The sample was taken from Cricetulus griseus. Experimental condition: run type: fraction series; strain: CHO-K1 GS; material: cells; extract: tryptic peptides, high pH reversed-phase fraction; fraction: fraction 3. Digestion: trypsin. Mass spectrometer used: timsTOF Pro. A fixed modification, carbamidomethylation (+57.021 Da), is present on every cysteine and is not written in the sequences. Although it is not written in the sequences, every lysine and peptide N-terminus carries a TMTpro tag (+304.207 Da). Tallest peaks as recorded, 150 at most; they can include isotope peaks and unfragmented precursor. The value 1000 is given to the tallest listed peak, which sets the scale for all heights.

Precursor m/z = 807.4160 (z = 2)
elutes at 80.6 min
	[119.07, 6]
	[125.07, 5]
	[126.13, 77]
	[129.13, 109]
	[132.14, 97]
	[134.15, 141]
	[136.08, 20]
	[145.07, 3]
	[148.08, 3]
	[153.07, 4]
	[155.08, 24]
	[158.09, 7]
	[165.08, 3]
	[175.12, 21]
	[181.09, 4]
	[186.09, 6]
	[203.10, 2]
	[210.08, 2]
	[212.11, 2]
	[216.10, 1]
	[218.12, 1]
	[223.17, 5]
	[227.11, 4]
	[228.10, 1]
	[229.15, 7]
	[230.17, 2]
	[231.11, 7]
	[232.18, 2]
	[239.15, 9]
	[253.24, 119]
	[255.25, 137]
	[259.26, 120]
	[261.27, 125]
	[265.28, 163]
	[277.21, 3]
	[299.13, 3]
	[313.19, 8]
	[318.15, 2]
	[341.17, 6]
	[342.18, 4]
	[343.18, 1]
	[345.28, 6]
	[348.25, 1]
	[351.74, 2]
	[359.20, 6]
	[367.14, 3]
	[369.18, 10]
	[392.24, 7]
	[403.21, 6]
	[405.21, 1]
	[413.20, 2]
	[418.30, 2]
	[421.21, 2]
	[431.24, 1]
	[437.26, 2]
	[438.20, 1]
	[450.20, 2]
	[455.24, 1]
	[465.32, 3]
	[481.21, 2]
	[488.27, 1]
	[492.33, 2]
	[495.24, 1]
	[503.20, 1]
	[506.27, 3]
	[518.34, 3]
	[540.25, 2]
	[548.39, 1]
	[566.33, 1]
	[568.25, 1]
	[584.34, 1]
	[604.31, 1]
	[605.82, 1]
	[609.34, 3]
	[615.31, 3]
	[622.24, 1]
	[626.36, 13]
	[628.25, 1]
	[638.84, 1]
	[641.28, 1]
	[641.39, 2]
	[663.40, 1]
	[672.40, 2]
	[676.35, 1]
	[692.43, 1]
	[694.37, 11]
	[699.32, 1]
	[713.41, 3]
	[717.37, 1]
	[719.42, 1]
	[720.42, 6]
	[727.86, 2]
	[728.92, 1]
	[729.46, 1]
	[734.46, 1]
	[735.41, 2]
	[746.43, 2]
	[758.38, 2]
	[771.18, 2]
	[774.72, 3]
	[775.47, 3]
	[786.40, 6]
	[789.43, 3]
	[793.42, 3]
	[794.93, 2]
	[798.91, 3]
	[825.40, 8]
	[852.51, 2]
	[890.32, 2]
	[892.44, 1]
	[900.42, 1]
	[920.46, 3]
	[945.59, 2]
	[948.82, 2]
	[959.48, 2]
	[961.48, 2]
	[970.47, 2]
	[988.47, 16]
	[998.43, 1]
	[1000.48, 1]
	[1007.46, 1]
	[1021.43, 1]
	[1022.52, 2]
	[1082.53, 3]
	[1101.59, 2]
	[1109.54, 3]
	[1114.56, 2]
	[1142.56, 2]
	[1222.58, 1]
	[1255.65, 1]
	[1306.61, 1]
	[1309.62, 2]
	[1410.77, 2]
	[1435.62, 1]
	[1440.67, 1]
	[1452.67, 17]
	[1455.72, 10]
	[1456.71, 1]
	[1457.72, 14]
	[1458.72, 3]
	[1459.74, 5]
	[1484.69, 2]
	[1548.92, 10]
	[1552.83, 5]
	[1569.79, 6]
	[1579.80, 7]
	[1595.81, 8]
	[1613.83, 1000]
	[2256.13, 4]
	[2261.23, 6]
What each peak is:
ion	m/z
reporter ion	126.13
reporter ion	129.13
reporter ion	132.14
reporter ion	134.15
imm. Y	136.08
y1-NH3	158.09
y1	175.12
y3-NH3	342.18
y3	359.20
b1	392.24
y6-NH3	609.34
y6	626.36
b5-H2O	676.35
b5	694.37
y7	789.43
parent-NH3(2+)	798.91
b6	825.40
y8	920.46
b7-H2O	970.47
b7	988.47
a9	1114.56
b9	1142.56
y12	1222.58
b10	1255.65
parent	1613.83
What it could be:
- SGGSTMYPGLPSR (90%)
Modified residues: only the fixed ones
Formula: C63[13C]7H113N17[15N]2O22S
Precursor mass error: -1.8 ppm
Intensity explained: 60%
Backbone bonds with an ion: 7 of 12
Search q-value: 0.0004
Observed mass: 1612.817 Da
Specificity: one end was not made by the enzyme
Order taken from the database: G2-T5, P8-G9, P11-S12